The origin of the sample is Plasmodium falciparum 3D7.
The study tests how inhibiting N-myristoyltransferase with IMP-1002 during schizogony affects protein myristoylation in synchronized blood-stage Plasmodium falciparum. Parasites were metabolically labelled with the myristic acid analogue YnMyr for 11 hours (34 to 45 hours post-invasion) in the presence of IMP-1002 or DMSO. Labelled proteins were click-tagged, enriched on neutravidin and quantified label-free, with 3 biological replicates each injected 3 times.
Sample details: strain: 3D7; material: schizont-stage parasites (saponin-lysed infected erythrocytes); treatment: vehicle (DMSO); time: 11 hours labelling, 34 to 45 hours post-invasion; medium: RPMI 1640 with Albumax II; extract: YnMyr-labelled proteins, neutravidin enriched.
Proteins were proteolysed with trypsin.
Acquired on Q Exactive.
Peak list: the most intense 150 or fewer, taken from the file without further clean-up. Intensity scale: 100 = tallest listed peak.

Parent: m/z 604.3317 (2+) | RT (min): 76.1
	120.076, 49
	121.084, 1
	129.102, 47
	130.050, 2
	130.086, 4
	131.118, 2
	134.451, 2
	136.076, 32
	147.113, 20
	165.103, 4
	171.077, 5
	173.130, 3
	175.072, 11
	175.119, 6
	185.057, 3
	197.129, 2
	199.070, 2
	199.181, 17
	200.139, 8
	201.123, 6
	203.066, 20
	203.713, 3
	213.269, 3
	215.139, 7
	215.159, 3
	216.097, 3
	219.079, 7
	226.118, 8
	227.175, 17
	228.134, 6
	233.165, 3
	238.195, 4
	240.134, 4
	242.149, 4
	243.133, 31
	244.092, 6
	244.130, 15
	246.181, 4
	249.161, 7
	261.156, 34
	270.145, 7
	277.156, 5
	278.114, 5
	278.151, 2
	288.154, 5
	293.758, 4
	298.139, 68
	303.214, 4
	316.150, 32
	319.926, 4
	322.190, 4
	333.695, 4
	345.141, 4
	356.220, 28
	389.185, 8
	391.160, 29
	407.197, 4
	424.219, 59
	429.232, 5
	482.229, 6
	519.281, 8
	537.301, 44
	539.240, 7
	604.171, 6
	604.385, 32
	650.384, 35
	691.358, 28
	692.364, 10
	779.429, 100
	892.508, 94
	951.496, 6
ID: DSIIEILYNK
Probability: 99%
Elemental formula: C55H90N12O18 | Theoretical neutral mass: 1206.6496 Da | Error: -0.6 ppm | Species: Plasmodium falciparum | Neutral mass: 1206.649 Da
Labelled peaks:
y1-H2O	129.10
y1-NH3	130.09
immonium Y	136.08
y1	147.11
int(SI-CO)	173.13
a2	175.07
b2-H2O	185.06
int(II-CO)	199.18
int(SI)	201.12
b2	203.07
int(IE-CO)	215.14
int(II)	227.18
int(IE)	243.13
y2-NH3	244.13
int(LY-CO)	249.16
y2	261.16
int(LY)	277.16
int(YN)	278.11
a3	288.15
b3-H2O	298.14
b3	316.15
int(IIE)	356.22
y3-NH3	407.20
y3	424.22
b4	429.23
int(EILY)	519.28
y4	537.30
y5	650.38
y6	779.43
y7	892.51